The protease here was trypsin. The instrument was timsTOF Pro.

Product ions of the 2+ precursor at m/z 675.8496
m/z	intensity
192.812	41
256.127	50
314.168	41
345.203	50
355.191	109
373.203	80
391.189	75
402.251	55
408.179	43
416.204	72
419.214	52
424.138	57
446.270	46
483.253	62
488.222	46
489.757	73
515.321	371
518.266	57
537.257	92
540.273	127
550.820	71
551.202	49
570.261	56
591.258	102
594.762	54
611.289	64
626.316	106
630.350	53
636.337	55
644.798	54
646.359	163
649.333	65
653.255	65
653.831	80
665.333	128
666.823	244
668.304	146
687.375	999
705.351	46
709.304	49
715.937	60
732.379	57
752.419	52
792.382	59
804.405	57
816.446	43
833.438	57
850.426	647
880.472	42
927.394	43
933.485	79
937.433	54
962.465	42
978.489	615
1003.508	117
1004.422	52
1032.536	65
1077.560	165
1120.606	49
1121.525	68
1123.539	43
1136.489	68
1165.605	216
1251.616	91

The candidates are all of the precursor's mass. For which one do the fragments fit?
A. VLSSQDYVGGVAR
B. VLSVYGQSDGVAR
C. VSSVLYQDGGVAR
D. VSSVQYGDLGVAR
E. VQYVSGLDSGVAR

D = VSSVQYGDLGVAR. b and y ions that find a matching peak: 3 for A, 3 for B, 7 for C, 11 for D and 3 for E.

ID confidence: 99%
Ions assigned:
256.127,b(3)-H2O
355.191,b(4)-H2O
373.203,b(4)
402.251,y(4)
483.253,b(5)-H2O
489.757,y(9)++
515.321,y(5)
626.316,y(12)++
630.350,y(6)
687.375,y(7)
850.426,y(8)
978.489,y(9)
1077.560,y(10)
1251.616,y(12)